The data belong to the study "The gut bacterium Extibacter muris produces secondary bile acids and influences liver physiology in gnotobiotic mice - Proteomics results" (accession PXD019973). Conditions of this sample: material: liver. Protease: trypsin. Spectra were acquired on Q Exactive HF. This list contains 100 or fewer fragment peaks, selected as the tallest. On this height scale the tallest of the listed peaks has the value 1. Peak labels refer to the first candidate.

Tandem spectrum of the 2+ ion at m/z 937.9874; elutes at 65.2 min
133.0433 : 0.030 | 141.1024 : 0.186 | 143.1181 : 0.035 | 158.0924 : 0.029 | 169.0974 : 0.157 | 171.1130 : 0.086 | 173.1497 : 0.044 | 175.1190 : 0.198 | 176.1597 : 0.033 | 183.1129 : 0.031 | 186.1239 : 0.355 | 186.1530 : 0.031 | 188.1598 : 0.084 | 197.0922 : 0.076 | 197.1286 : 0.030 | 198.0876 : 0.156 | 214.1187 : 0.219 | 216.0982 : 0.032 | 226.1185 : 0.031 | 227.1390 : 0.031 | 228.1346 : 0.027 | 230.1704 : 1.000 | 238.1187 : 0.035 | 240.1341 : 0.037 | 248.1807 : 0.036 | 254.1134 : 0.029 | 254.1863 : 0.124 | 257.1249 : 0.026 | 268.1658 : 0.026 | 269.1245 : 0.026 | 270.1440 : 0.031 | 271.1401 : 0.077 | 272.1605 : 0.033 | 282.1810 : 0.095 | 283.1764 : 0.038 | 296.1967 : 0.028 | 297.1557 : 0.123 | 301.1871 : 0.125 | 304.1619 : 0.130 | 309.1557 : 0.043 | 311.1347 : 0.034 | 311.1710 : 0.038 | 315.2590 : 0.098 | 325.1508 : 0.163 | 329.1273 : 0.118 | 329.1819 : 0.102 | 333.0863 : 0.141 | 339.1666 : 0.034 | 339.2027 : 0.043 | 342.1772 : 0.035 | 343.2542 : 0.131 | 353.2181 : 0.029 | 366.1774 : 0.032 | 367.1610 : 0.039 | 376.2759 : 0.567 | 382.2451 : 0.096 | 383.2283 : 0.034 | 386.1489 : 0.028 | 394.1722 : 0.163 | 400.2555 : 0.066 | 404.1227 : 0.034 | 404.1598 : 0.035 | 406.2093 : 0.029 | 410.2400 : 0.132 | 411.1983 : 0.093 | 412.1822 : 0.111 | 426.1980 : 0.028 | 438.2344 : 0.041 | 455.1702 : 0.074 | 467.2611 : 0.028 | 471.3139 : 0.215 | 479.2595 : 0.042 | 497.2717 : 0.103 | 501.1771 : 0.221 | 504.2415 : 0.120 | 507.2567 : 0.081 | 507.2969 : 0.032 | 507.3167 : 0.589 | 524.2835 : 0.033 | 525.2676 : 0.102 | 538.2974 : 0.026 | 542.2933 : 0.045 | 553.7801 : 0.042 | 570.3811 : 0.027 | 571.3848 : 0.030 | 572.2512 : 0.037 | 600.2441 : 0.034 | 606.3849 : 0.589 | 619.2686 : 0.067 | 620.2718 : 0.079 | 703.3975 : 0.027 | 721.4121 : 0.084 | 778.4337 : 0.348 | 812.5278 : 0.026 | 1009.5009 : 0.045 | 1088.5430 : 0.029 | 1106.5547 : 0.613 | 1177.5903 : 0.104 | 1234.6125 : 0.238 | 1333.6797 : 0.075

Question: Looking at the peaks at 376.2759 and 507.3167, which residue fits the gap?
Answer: With a residue mass of 131.0405, methionine (M) matches the gap of 131.0408.

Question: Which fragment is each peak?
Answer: cleaved tag at 230.1704; y8 at 1106.5547; y2 at 507.3167; y3 at 606.3849; y1 at 376.2759; a2 at 186.1239; y5 at 778.4337; y10 at 1234.6125; int. PAC[+57.0215]GD at 501.1771; b2 at 214.1187; int. AP-CO at 141.1024; int. AP at 169.0974; int. GTG-H2O at 198.0876; int. C[+57.0215]GD at 333.0863; int. GAPA at 297.1557; int. PAC[+57.0215] at 329.1273; b5-NH3 at 412.1822; y9 at 1177.5903; int. GTGL at 329.1819; b6-NH3 at 525.2676; b5-H2O at 411.1983; int. GL at 171.1130; y4 at 721.4121; b3 at 271.1401; b2-NH3 at 197.0922; y11 at 1333.6797; y7 at 1009.5009; b6 at 542.2933; y8++ at 553.7801; int. APA at 240.1341; int. GL-CO at 143.1181; int. PAC[+57.0215]GDV at 600.2441; int. AC[+57.0215]GD at 404.1227; int. TGL at 272.1605; b6-H2O at 524.2835; int. GTG at 216.0982; int. GAP at 226.1185; imm C(cam) at 133.0433; b3-NH3 at 254.1134; y8-H2O at 1088.5430; int. PAC[+57.0215]G at 386.1489; y4-H2O at 703.3975; int. VGA at 228.1346

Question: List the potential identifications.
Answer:
#1 NVGTGLVGAPAC[+57.0215]GDVMK[+229.1629] (confidence 0.99)